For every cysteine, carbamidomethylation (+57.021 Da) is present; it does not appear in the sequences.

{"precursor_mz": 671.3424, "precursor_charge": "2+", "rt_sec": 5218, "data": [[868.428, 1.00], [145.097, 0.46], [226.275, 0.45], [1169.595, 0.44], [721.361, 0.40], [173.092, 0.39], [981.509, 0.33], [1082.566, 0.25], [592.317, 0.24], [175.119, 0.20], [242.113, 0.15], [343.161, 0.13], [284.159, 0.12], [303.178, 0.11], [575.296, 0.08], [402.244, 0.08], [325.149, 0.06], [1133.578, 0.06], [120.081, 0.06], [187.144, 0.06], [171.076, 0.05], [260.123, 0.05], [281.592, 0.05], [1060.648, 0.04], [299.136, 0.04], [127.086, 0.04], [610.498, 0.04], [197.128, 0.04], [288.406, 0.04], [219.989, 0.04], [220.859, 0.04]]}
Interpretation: TASTLFEW[Trp->Kynurenin]VQR (high, 90%)
Mods: oxidation to kynurenine on W8
Formula: C60H92N16O19
Explained intensity: 79%
Bonds covered: 9 of 10
Marked peaks:
120.081	immonium F
145.097	a2
173.092	b2
175.119	y1
242.113	b3-H2O
260.123	b3
303.178	y2
343.161	b4-H2O
402.244	y3
575.296	y4-NH3
592.317	y4
721.361	y5
868.428	y6
981.509	y7
1082.566	y8
1169.595	y9

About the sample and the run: Organisms in this study: Synechocystis sp. PCC 6803 and Chlamydomonas reinhardtii. Recorded for this sample: extract: co-immunoprecipitation eluate, in-gel trypsin digest. The proteins were cleaved with trypsin. Ions fragmented via HCD.